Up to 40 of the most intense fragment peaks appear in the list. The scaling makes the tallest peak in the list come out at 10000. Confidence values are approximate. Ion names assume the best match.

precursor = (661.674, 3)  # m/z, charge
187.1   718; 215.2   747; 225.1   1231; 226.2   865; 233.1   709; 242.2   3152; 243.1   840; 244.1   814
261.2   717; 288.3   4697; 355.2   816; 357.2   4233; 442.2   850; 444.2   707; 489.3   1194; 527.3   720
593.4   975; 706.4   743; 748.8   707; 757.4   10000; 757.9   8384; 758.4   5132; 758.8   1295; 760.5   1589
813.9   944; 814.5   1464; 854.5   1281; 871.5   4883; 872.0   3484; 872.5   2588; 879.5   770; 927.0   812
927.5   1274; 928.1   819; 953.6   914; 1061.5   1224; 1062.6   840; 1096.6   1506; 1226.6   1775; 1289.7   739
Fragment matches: 288.3 y2, 760.5 y6, 757.4 y13²⁺, 813.9 y14²⁺, 871.5 y15²⁺, 242.2 b2, 357.2 b3, 225.1 b2-NH3, 442.2 a4
Rank 1: LQDIPQEGDKVEVEDLR (90%)
Elemental formula: C84H139N23O32
Organism: Nitrosopumilus maritimus
Measured neutral mass: 1982.000 Da
Residues whose order the peaks leave open: L1-Q2, P5-V11, E12-D15, L16-R17

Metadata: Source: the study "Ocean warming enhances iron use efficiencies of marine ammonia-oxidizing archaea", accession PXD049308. The sample was sourced from Nitrosopumilus maritimus SCM1. Sample details: strain: SCM1; material: whole cells; medium: trace metal clean medium with 1 mM ammonia. Digest: trypsin. MS/MS acquired on Orbitrap Fusion. Fragment masses are of low resolution, good to about 0.5 m/z.